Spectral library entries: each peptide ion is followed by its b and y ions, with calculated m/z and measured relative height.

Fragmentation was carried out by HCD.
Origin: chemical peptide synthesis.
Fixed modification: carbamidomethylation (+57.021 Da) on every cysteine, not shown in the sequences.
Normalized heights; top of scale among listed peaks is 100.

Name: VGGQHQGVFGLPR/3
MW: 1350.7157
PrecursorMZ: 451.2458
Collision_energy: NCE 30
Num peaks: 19
157.097 8 b2
175.119 8 y1
272.172 17 y2
295.176 6 y5^2+
332.662 3 b7^2+
385.256 6 y3
442.277 43 y4
479.236 3 b5
505.780 25 y9^2+
589.346 50 y5
598.320 10 y11^2+
607.295 2 b6
626.831 100 y12^2+
664.316 17 b7
688.414 4 y6
745.436 26 y7
763.385 10 b8
873.494 17 y8
1010.553 10 y9

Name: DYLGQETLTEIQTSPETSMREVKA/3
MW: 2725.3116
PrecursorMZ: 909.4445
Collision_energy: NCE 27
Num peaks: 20
218.150 9 y2
279.098 75 b2
392.182 22 b3
449.203 9 b4
574.292 11 y10^2+
668.332 8 y12^2+
706.304 7 b6
732.362 8 y13^2+
788.904 15 y14^2+
903.949 42 y16^2+
920.436 8 b8
960.491 26 y17^2+
1011.015 46 y18^2+
1075.536 44 y19^2+
1139.565 17 y20^2+
1147.578 18 y10
1168.076 100 y21^2+
1224.618 18 y22^2+
1234.610 11 y11
1335.657 8 y12

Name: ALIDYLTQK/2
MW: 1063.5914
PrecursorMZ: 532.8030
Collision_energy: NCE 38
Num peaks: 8
147.113 57 y1
185.128 79 b2
275.171 38 y2
376.219 100 y3
489.303 29 y4
652.366 33 y5
767.393 44 y6
880.477 22 y7

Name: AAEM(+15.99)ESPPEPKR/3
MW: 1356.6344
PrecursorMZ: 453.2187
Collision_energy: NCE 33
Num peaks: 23
143.081 26 b2
175.119 12 y1
200.637 16 y3^2+
265.158 1 y4^2+
272.124 7 b3
303.214 3 y2
313.685 13 y5^2+
362.211 100 y6^2+
400.267 51 y3
405.727 17 y7^2+
419.159 3 b4
470.248 7 y8^2+
529.309 9 y4
543.766 11 y9^2+
548.202 2 b5
626.362 55 y5
635.234 3 b6
643.806 1 y11^2+
723.415 52 y6
732.287 1 b7
810.447 14 y7
939.489 9 y8
1086.525 1 y9

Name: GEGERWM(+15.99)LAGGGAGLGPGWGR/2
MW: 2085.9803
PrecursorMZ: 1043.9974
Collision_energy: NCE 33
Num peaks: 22
175.119 59 y1
187.071 7 b2
232.140 21 y2
373.135 7 b4
418.220 7 y3
529.237 70 b5
572.294 45 y5
613.325 24 y14^2+
629.315 50 y6
715.316 6 b6
799.421 22 y8
857.933 47 y17^2+
862.351 8 b7
870.458 10 y9
927.480 22 y10
950.965 98 y19^2+
975.435 7 b8
984.501 27 y11
1041.522 100 y12
1112.560 70 y13
1225.644 57 y14
1458.679 9 b15

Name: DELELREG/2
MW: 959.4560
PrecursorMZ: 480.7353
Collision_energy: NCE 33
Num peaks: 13
205.082 1 y2
245.077 100 b2
302.158 1 y5^2+
358.161 8 b3
358.701 6 y6^2+
361.183 19 y3
378.698 1 b6^2+
474.267 72 y4
487.203 2 b4
603.310 77 y5
716.394 70 y6
756.389 1 b6
845.436 1 y7

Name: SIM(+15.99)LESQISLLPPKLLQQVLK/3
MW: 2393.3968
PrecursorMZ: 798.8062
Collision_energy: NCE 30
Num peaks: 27
147.113 6 y1
201.123 36 b2
260.197 11 y2
348.159 55 b3
359.265 3 y3
461.243 8 b4
533.853 5 y9^2+
582.379 79 y10^2+
590.285 7 b5
615.382 3 y5
638.921 5 y11^2+
677.317 2 b6
728.466 3 y6
738.979 19 y13^2+
795.521 15 y14^2+
859.551 10 y15^2+
903.067 57 y16^2+
918.460 5 b8
967.588 71 y17^2+
1024.130 50 y18^2+
1066.698 9 y9
1097.648 38 y19^2+
1163.751 100 y10
1276.835 11 y11
1389.919 2 y12
1476.951 8 y13
1590.035 2 y14